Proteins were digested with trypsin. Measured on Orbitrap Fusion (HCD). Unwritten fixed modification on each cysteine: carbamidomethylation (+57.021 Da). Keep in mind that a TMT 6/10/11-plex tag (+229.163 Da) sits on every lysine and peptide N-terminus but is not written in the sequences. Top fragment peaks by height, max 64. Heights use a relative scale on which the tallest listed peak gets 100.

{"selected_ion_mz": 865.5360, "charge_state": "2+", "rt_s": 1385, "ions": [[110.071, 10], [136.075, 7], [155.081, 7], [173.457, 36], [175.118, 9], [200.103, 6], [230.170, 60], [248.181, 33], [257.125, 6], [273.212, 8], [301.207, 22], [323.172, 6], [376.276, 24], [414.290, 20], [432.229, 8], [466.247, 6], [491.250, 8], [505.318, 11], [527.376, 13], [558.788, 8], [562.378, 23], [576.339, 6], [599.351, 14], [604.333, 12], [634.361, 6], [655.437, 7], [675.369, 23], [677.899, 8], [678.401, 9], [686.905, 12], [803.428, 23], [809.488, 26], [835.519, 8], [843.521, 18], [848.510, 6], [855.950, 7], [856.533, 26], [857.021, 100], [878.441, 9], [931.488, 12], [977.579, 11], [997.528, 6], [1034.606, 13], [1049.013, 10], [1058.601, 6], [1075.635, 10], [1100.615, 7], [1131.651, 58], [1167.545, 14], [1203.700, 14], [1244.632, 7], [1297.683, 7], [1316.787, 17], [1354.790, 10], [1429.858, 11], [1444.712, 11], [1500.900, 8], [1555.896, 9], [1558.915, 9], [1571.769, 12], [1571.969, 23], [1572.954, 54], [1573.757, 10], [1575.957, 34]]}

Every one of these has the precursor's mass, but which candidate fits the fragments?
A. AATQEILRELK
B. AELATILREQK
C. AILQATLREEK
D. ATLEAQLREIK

C
b and y ion matches: 5 for A, 5 for B, 13 for C and 5 for D.

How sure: 0.99
Interpreted peaks: 376.276 y1; 505.318 y2; 634.361 y3; 1075.635 y7; 1203.700 y8; 1316.787 y9; 1429.858 y10; 301.207 b1; 414.290 b2; 527.376 b3; 655.437 b4; 1354.790 b10; 677.899 b10(2+); 1058.601 y7-NH3; 273.212 a1; 856.533 parent-H2O(2+); 857.021 parent-NH3(2+); 230.170 cleaved tag; 678.401 b10(2+) iso1